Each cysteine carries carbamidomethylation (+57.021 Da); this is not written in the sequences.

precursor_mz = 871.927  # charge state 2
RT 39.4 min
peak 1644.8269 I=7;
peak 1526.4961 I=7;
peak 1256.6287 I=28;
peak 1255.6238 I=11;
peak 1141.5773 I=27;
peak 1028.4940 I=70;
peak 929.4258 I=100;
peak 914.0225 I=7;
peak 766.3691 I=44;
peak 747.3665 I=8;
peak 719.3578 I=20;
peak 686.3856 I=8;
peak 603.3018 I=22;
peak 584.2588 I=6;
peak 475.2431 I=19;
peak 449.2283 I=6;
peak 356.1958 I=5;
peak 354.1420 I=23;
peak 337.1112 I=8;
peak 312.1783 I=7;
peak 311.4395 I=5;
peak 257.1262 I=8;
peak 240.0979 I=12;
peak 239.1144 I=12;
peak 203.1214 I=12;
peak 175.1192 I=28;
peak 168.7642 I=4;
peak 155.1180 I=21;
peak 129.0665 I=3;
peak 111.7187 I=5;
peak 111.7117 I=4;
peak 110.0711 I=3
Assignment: VMQQNLVYYQYHR selected as M+1 0.90
PTMs: none
Formula: C79H116N22O21S
Monoisotopic mass: 1740.8406 Da
Share of listed intensity explained: 71%
Bond coverage: 9 of 12
Protein: Cartilage-associated protein (CRTAP, O75718)
Position in protein: 330-342
Measured neutral mass: 1741.839 Da (M+1 peak)
Labelled peaks:
175.1192 → y1+
312.1783 → y2+
475.2431 → y3+
603.3018 → y4+
766.3691 → y5+
929.4258 → y6+
1028.4940 → y7+
1141.5773 → y8+
1255.6238 → y9+
584.2588 → b5-NH3+
203.1214 → a2+
257.1262 → internal QQ
356.1958 → internal QNL
110.0711 → imm H
1256.6287 → y9+ iso1

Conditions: Sampled organism(s): Homo sapiens. Proteins were proteolysed with trypsin. MS2 fragmentation method: HCD.